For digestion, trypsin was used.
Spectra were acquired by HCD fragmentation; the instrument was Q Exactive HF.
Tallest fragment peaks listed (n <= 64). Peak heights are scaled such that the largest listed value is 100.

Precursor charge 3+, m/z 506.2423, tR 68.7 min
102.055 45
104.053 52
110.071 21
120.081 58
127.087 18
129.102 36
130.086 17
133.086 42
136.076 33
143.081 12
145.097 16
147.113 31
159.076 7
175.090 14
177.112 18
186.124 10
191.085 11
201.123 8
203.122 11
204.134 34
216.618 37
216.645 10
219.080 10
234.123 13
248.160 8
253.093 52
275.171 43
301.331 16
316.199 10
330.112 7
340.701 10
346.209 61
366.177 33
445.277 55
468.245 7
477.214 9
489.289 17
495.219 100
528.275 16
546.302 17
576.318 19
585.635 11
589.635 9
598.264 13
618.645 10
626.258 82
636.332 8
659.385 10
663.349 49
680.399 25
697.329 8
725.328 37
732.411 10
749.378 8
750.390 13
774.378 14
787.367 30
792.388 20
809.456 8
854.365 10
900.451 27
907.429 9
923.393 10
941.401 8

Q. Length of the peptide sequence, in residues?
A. 14 residues.

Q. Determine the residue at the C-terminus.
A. K (lysine).

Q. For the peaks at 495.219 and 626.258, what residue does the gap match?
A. Measured gap 131.039 versus residue mass 131.040: a match to methionine (M).

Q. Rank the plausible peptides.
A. DHIEMVESMVAAGK
Assignment confidence: confident
Lower-ranked matches: n/a

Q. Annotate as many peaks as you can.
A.
102.055: immonium E
104.053: immonium M
110.071: immonium H
129.102: y1-H2O
130.086: y1-NH3
143.081: int. AA
147.113: y1
186.124: y2-H2O
191.085: int. SM-CO
204.134: y2
219.080: int. SM
253.093: b2
275.171: y3
346.209: y4
366.177: b3
445.277: y5
495.219: b4
576.318: y6
598.264: a5
626.258: b5
663.349: y7
697.329: a6
725.328: b6
774.378: y8-H2O
792.388: y8
854.365: b7
923.393: b8-H2O
941.401: b8